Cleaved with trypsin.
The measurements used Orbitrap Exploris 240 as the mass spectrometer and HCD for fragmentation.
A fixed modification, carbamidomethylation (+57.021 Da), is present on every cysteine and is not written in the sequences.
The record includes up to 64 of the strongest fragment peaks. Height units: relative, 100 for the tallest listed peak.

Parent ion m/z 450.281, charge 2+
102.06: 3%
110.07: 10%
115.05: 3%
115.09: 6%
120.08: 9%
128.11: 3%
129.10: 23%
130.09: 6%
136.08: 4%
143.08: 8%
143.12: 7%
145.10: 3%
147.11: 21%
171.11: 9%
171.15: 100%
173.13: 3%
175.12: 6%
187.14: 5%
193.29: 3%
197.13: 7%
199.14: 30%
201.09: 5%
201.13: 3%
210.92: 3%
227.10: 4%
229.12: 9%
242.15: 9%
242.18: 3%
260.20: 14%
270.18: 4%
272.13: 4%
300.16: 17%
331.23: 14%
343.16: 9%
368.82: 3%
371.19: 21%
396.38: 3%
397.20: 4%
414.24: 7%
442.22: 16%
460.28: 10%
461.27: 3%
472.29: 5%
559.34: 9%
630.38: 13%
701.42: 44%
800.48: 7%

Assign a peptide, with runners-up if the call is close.
VVAAVEALK, confident, 99%

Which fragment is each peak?
Imm-E 102.06
internal AA-CO 115.09
y1-H2O 129.10
y1-NH3 130.09
internal AA 143.08
internal VA-CO 143.12
y1 147.11
internal VA 171.11
a2 171.15
b2 199.14
internal EA 201.09
internal VE 229.12
internal VAA 242.15
a3 242.18
y2 260.20
b3 270.18
internal AVE 300.16
y3 331.23
internal AAVE 371.19
y4 460.28
y5 559.34
y6 630.38
y7 701.42
y8 800.48

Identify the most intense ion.
The ion a2 gives the peak at m/z 171.15; it corresponds to the first 2 residues (VV), charge 1+, minus CO.

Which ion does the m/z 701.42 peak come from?
The ion y7 gives the peak at m/z 701.42; it corresponds to the last 7 residues (AAVEALK), charge 1+.

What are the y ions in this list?
y1, y2, y3, y4, y5, y6, y7 and y8.